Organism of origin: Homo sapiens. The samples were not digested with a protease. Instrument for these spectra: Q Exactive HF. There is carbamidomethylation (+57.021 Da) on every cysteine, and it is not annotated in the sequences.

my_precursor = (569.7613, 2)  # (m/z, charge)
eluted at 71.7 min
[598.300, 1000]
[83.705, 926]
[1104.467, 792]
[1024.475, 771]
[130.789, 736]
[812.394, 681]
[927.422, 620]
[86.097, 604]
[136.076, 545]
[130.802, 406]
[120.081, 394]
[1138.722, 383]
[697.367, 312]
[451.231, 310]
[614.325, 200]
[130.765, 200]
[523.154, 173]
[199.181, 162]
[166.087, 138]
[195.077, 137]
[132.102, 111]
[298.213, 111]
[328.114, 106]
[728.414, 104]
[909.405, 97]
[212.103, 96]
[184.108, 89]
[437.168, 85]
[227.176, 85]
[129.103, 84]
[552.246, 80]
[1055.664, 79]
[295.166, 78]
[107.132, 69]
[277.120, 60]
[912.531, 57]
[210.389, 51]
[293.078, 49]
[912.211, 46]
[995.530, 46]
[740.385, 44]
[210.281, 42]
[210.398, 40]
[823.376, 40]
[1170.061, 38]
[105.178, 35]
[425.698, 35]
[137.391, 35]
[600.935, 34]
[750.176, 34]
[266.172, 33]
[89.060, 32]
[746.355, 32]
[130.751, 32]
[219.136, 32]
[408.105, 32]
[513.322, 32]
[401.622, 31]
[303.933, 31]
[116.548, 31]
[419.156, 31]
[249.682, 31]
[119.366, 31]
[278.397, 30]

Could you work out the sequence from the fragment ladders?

The neutral mass calculated from the precursor m/z 569.7613 and charge 2+ is 1137.508 Da.

The y series goes from the C-terminus, and its starting value is water plus a proton (19.018):
y1 166.087: +147.069 = F
y3 451.231: +285.144 = tentatively E + R, or V + W, order unknown
y4 598.300: +147.069 = F
y5 697.367: +99.067 = V
y6 812.394: +115.027 = D
y7 927.422: +115.028 = D
y8 1024.475: +97.053 = P
Difference between MH+ and the last y ion: 114.04 = N

Partial sequence: NPDDVF<gap 285.144>F.

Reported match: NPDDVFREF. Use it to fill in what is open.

Gap 285.144 -> RE (285.144)
Calculated mass 1137.509 Da; observed 1137.508 Da.

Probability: 0.99
Fragment matches:
120.081,immonium F
166.087,y(1)
184.108,a(2)
195.077,b(2)-NH3
212.103,b(2)
277.120,y(2)-H2O
328.114,internal PDD
451.231,y(3)
598.300,y(4)
697.367,y(5)
812.394,y(6)
909.405,y(7)-H2O
927.422,y(7)
1024.475,y(8)